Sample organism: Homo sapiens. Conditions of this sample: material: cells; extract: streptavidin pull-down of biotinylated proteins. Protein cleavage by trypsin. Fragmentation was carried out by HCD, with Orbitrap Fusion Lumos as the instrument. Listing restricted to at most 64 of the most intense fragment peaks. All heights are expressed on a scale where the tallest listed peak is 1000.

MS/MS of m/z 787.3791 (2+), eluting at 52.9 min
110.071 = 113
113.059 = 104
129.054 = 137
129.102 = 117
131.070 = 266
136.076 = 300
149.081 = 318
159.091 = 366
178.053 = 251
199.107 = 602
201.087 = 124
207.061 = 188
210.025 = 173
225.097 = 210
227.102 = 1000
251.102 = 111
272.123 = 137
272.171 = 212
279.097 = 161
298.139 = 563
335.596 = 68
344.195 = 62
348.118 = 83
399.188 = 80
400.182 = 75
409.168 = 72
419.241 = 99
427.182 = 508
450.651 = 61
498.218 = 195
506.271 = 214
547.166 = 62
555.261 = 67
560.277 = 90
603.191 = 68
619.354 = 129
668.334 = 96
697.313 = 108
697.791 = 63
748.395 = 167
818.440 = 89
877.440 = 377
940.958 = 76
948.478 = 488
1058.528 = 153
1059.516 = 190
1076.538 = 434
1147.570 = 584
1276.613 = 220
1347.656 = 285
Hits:
- [+26.0157]-AEAEAQAEELSFPR, 85%
Calculated monoisotopic mass: 1572.7420 Da | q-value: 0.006 | Source protein: Pyruvate carboxylase, mitochondrial (PC, P11498) | Species: Homo sapiens | Measured neutral mass: 1572.744 Da | Stretches of unproven order: A1-E2, P13-R14
Matched peaks: 272.171 = y2; 419.241 = y3; 506.271 = y4; 619.354 = y5; 748.395 = y6; 877.440 = y7; 948.478 = y8; 1076.538 = y9; 1147.570 = y10; 1276.613 = y11; 1347.656 = y12; 227.102 = b2; 298.139 = b3; 427.182 = b4; 498.218 = b5; 697.313 = b7; 1058.528 = y9-H2O; 1059.516 = y9-NH3; 409.168 = b4-H2O; 199.107 = a2; 399.188 = a4; 201.087 = EA internal; 272.123 = AEA internal; 400.182 = AEAQ internal